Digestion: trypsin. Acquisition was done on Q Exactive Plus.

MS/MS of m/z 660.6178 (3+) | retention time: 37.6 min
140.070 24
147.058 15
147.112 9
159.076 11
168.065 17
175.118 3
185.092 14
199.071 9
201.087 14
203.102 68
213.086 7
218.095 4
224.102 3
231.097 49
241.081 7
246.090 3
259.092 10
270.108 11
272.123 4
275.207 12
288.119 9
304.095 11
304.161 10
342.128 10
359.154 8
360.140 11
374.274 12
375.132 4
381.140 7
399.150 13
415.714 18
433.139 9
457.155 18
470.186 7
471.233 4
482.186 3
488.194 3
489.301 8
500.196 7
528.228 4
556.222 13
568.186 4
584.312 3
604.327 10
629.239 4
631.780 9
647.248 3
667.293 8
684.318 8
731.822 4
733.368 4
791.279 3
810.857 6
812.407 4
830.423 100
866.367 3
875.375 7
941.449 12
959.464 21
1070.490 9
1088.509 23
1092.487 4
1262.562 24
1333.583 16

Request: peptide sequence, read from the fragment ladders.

The precursor is at m/z 660.6178, its charge is 3+, and its neutral mass is 1978.832 Da.

y ions in order from the C-terminus, measured from water plus a proton (19.018):
y1 147.112: +128.094 = K
y2 275.207: +128.095 = K
y3 374.274: +99.067 = V
y4 489.301: +115.027 = D
y5 604.327: +115.026 = D
y6 733.368: +129.041 = E
y7 830.423: +97.055 = P
y8 959.464: +129.041 = E
y9 1088.509: +129.045 = E
y? 1262.562: +174.053 = a gap consistent with S + S
y? 1333.583: +71.021 = A
MH+ - last y ion: 646.26 = an unread stretch

Reading from the N-terminal end, the b series starts at a proton (1.007):
b2 231.097: +230.090 = a gap, perhaps E + T, or M + V
b3 360.140: +129.043 = E
b? 647.248: +287.108 = a gap, perhaps T + W

The steps fix <230.090>E<287.108>A<174.053>EEPEDDVKK, where a mass stands for residues that they leave open.

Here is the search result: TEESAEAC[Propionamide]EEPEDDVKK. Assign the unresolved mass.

230.090 = TE (calculated 230.090)
287.108 = SAE (calculated 287.112)
174.053 = C[Propionamide] (calculated 174.046)
Calculated mass 1978.831 Da; observed 1978.832 Da.

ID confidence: 0.90
Fragment assignments: {"147.112": "y_1", "275.207": "y_2", "374.274": "y_3", "489.301": "y_4", "604.327": "y_5", "733.368": "y_6", "830.423": "y_7", "415.714": "y_7^2", "959.464": "y_8", "1088.509": "y_9", "1262.562": "y_10", "631.780": "y_10^2", "1333.583": "y_11", "667.293": "y_11^2", "731.822": "y_12^2", "810.857": "y_14^2", "875.375": "y_15^2", "231.097": "b_2", "360.140": "b_3", "647.248": "b_6", "812.407": "y_7-H2O", "941.449": "y_8-H2O", "471.233": "y_8-H2O^2", "1070.490": "y_9-H2O", "866.367": "y_15-H2O^2", "213.086": "b_2-H2O", "342.128": "b_3-H2O", "500.196": "b_5-H2O", "629.239": "b_6-H2O", "203.102": "a_2", "159.076": "int(SA)", "201.087": "int(AE)", "218.095": "int(AC[Propionamide]-CO)", "241.081": "int(EE-H2O)", "246.090": "int(AC[Propionamide])", "259.092": "int(EE)", "270.108": "int(ESA-H2O)", "272.123": "int(AEA)", "288.119": "int(ESA)", "304.095": "int(C[Propionamide]E)", "359.154": "int(SAEA)", "375.132": "int(EAC[Propionamide])", "433.139": "int(C[Propionamide]EE)", "457.155": "int(PEDD)", "556.222": "int(PEDDV)", "684.318": "int(PEDDVK)"}